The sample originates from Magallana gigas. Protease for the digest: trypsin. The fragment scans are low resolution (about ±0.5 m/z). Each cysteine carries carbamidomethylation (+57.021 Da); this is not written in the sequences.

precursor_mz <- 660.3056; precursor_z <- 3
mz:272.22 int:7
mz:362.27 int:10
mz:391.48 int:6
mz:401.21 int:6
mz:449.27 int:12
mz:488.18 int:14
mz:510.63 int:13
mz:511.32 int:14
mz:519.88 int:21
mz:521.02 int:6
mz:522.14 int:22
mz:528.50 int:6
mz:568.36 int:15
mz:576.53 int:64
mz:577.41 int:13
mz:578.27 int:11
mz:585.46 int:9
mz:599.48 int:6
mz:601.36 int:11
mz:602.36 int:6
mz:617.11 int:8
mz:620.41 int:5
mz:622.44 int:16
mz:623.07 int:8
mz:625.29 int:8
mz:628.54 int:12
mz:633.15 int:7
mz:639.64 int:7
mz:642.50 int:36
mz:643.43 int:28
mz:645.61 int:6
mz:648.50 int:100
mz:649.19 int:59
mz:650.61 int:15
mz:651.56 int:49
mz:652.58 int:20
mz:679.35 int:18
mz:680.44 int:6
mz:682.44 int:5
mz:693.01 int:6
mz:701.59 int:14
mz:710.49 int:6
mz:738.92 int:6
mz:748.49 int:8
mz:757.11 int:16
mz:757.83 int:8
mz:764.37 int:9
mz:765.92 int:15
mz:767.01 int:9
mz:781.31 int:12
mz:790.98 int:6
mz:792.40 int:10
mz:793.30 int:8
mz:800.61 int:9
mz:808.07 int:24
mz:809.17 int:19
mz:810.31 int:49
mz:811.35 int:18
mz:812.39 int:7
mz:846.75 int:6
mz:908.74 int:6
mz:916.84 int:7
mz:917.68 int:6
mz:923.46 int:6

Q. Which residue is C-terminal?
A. K (lysine).

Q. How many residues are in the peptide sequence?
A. 18 residues.

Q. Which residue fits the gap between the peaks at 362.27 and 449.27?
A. Observed difference: 87.00. Matching residue: serine (S). Residue mass: 87.03.

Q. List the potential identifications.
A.
1. HEDTNLASSTIMTESSQK (prob. 99%)

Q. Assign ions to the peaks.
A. 576.53 = b11-H2O^2+; 810.31 = y7; 519.88 = b10-H2O^2+; 679.35 = y6; 811.35 = y7 iso1; 765.92 = b14^2+; 701.59 = b13^2+; 781.31 = b7; 449.27 = y4; 362.27 = y3; 792.40 = y7-H2O; 764.37 = b7-NH3; 585.46 = b11^2+; 916.84 = b17^2+; 680.44 = y6 iso1; 923.46 = y8

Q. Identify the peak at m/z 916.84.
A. m/z 916.84 corresponds to b17^2+, i.e. the first 17 residues (HEDTNLASSTIMTESSQ), charge 2+.

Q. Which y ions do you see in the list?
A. y3, y4, y6, y7 and y8.

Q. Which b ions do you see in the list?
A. b7, b11, b13, b14 and b17.

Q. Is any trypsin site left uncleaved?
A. None were missed.